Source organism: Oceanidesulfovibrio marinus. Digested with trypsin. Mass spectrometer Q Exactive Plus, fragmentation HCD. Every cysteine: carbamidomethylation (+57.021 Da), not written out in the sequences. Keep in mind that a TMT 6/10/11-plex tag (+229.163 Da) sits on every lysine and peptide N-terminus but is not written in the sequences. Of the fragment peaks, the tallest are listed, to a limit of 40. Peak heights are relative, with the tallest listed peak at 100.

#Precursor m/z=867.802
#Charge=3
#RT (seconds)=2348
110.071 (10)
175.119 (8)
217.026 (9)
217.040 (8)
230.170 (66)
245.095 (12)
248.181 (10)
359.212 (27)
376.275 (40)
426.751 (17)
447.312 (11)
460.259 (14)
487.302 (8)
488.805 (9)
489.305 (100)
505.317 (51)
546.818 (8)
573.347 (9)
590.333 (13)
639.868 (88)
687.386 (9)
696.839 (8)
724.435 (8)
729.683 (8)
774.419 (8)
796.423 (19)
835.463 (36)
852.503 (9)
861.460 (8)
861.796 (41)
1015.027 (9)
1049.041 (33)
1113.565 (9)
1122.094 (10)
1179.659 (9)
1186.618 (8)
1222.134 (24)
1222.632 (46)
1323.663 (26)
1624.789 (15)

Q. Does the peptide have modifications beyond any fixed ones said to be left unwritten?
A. No modification to report.

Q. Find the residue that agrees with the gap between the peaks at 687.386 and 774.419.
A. The match is serine (S): gap 87.033, residue mass 87.032.

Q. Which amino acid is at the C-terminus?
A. K = lysine.

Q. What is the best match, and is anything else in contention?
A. ETLNSSSLFDVSDKDEK, 99%

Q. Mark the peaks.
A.
- 376.275: y1
- 505.317: y2
- 489.305: y4^2
- 546.818: y5^2
- 1179.659: y6
- 590.333: y6^2
- 639.868: y7^2
- 1015.027: y14^2
- 1122.094: y16^2
- 359.212: b1
- 460.259: b2
- 573.347: b3
- 687.386: b4
- 774.419: b5
- 1323.663: b10
- 1624.789: b13
- 1049.041: b15^2
- 1113.565: b16^2
- 487.302: y2-H2O
- 861.796: prec-H2O^3
- 230.170: whole tag

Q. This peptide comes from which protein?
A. Uncharacterized protein (DQK91_09930, A0A6P1ZKA5), residues 78 to 94.

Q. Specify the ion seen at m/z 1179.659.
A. m/z 1179.659 corresponds to y6, i.e. the last 6 residues (SDKDEK), charge 1+.

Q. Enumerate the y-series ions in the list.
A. y1, y2, y4, y5, y6, y7, y14 and y16.